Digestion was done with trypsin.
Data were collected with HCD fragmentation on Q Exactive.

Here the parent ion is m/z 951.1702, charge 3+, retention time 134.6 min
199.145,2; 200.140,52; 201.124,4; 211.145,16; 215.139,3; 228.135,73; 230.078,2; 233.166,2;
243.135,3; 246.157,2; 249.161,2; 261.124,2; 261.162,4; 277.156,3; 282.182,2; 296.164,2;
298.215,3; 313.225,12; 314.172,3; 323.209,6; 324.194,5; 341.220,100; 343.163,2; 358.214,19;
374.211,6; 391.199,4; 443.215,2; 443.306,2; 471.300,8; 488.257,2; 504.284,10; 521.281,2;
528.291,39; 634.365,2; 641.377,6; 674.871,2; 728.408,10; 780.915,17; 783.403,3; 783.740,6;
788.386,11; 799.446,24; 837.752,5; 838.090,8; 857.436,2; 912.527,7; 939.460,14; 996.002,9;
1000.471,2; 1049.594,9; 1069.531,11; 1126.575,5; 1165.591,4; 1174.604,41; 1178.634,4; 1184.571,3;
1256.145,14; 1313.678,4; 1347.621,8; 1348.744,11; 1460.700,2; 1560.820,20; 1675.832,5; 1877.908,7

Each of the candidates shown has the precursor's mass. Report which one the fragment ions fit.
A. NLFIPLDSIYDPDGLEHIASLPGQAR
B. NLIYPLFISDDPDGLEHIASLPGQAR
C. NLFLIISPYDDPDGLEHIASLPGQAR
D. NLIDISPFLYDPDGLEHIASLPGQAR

B. Matches among the b and y ions: 15 for A, 22 for B, 16 for C and 17 for D.

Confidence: 99%
Ion assignments:
- b3+, 341.220
- b2+, 228.135
- a2+, 200.140
- y22++, 1174.604
- y5+, 528.291
- y8+, 799.446
- y15+, 1560.820
- internal-PLF, 358.214
- y15++, 780.915
- internal-PL, 211.145
- y23++, 1256.145
- y18++, 939.460
- a3+, 313.225
- y20++, 1069.531
- y13+, 1348.744
- y7+, 728.408
- b4+, 504.284
- y19++, 996.002
- y10+, 1049.594
- internal-PLFI, 471.300
- y9+, 912.527
- y18+, 1877.908
- b3-H2O+, 323.209
- internal-IYP, 374.211
- y6+, 641.377
- y16+, 1675.832
- b3-NH3+, 324.194
- y11+, 1178.634
- internal-LF, 261.162
- y22-H2O++, 1165.591
- internal-IS, 201.124
- internal-LE, 243.135
- internal-LE-CO, 215.139
- internal-IY, 277.156
- internal-LF-CO, 233.166
- internal-YPLF, 521.281
- internal-YP, 261.124
- internal-IY-CO, 249.161
- y13++, 674.871
- y2+, 246.157